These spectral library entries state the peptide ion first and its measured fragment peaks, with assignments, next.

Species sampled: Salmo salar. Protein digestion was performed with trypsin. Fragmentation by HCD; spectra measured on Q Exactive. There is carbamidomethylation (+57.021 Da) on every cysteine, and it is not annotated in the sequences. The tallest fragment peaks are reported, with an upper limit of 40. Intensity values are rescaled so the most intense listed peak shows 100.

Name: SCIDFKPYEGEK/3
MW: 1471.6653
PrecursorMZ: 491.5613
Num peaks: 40
103.039 4
105.066 58
110.072 6
120.081 25 imm(F)
129.102 100 y1-H2O
130.086 11 y1-NH3
131.081 9
133.043 5 imm(C(cam))
136.076 7 imm(Y)
147.113 18 y1
175.118 5
183.113 4
196.006 5
197.128 6
201.123 9 internal ID-CO
213.032 14
220.075 11 a2
229.118 10 internal ID
233.128 5 internal PY-CO
235.108 5
246.126 10
248.070 30 b2
253.129 4
261.123 5 internal PY
263.139 7
270.144 4
276.171 12 internal FK
333.177 10 y3
361.671 7 y6(2+)
400.184 5
414.857 5
425.717 7 y7(2+)
462.215 7 y4
499.253 6 y8(2+)
556.767 9 y9(2+)
576.230 6 internal PYEGE
613.306 6 y10(2+)
625.278 6 y5
667.293 5
722.333 47 y6
Estimated probability: 0.99

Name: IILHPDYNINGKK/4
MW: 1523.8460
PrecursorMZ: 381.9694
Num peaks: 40
110.072 100 imm(H)
120.081 10
129.102 71 y1-H2O
130.065 10
130.086 18 y1-NH3
132.081 10
136.076 47 imm(Y)
147.113 27 y1
159.092 27
166.061 28
170.060 33
175.119 9
178.134 16
185.092 13 internal PD-CO
186.124 24 internal GK
199.180 55 a2
213.086 28 internal PD
223.156 22 internal LH-CO
227.175 12 b2
234.123 30
235.122 10
251.150 76 internal LH
283.140 21
332.228 25 y3
364.233 27 internal ILH
374.184 10
376.149 9 internal PDY
429.246 21 y4-NH3
446.272 46 y4
490.190 18 internal PDYN
507.269 27
524.773 15 y9(2+)
559.355 15 y5
576.307 10
578.304 28
739.374 9
740.337 8
836.455 10 y7
853.418 13
951.482 11 y8
Estimated probability: 0.99

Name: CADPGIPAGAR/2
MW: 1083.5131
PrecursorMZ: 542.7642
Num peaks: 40
113.071 10
129.102 3
133.043 27 a1
141.066 17
155.081 19 internal PG
158.092 3 y1-NH3
159.059 7
161.038 3
175.119 12 y1
187.054 15
204.080 63 a2
213.087 5 internal DP
215.049 8
226.119 4 internal PAG
232.075 39 b2
240.171 7
256.093 3
268.166 7 internal PGI
270.108 8 internal DPG
284.070 5
297.156 5 internal PAGA
329.091 7 b3-H2O
330.073 5
347.102 43 b3
355.199 3
369.716 5 y8(2+)
379.712 6
411.235 3
415.165 3
454.240 11 y5-NH3
471.267 75 y5
486.266 10
501.176 3 b5
584.354 4 y6
614.258 4 b6
641.373 11 y7
721.400 4 y8-NH3
738.425 100 y8
853.454 7 y9
854.447 4
Estimated probability: 0.99

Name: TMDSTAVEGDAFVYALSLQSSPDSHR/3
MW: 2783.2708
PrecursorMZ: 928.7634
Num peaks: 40
104.054 13 imm(M)
120.081 29 imm(F)
136.076 36 imm(Y)
143.118 10
157.097 100
171.076 11
173.092 9 internal TA
175.119 30 y1
201.124 10 internal LS
203.066 12 internal DS
205.101 97 a2
233.096 50 b2
242.114 10
247.075 10 internal MD
268.092 11
286.103 12
348.122 38 b3
357.141 12
375.150 11 internal DSTA
391.163 9 internal GDAF
399.210 31 y3
417.144 12 b4-H2O
500.179 9
571.216 12
589.229 18 b6-H2O
601.261 10
611.289 26 y5
619.270 10
698.322 23 y6
785.353 38 y7
913.411 26 y8
1026.491 20 y9
1113.529 42 y10
1114.516 13
1226.617 22 y11
1227.602 10
1297.659 20 y12
1460.717 22 y13
1461.689 13
1559.750 10
Estimated probability: 0.99

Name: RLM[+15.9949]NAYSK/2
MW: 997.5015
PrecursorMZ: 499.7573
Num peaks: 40
129.102 56 y1-H2O
130.086 32 y1-NH3
136.076 55 imm(Y)
147.113 37 y1
173.092 6
175.119 6
199.108 6
216.134 18 y2-H2O
234.145 41 y2
242.197 5 a2
253.093 11
266.141 5 b4(2+)
287.660 4
301.658 12 b5(2+)
352.161 8
426.711 4 b7(2+)
450.242 4 y4-H2O
458.754 6
459.246 13
467.271 6 b4-CH4SO
467.759 100 p-CH4SO(2+)
467.826 4
490.753 7 p-H2O(2+)
491.246 5 p-NH3(2+)
510.314 7
531.272 22 b4
538.312 19 b5-CH4SO
574.315 8 a5
602.306 28 b5
673.379 19
701.373 21 b6-CH4SO
737.371 12
760.406 10
765.370 24 b6
770.393 4
788.399 10 b7-CH4SO
806.413 10
824.408 4 y7-H2O
852.396 13 b7
870.400 6
Estimated probability: 0.99